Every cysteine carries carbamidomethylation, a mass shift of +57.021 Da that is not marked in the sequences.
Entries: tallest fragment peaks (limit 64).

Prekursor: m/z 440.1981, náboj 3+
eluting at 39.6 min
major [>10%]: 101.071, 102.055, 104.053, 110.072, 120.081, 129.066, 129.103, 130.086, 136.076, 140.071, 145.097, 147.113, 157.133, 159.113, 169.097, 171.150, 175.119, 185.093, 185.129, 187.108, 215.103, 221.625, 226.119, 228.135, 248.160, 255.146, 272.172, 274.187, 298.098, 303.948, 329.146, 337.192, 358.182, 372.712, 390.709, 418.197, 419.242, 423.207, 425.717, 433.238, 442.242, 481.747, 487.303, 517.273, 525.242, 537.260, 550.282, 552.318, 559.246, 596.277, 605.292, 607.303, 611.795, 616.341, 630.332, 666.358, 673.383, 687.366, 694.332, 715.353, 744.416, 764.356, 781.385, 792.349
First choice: GACHGQTGMFPR, probability 99%
Elemental formula: C54H83N19O16S2; Calculated mass: 1317.5707 Da; Precursor mass error: +1.4 ppm; Intensity explained: 30%; Cleavages seen: 6 of 11; Organism: Mus musculus
Fragment assignments: {"101.071": "a2", "104.053": "M immonium", "110.072": "H immonium", "120.081": "F immonium", "129.066": "b2", "175.119": "y1", "255.146": "y2-NH3", "272.172": "y2", "419.242": "y3", "550.282": "y4", "607.303": "y5"}

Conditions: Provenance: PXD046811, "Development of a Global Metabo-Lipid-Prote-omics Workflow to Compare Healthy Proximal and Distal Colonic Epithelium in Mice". The analysed material came from Mus musculus. Conditions of this sample: genotype: wild type; health: healthy. Proteins were cut into peptides with trypsin. Spectra were acquired by HCD fragmentation; the instrument was Q Exactive HF-X.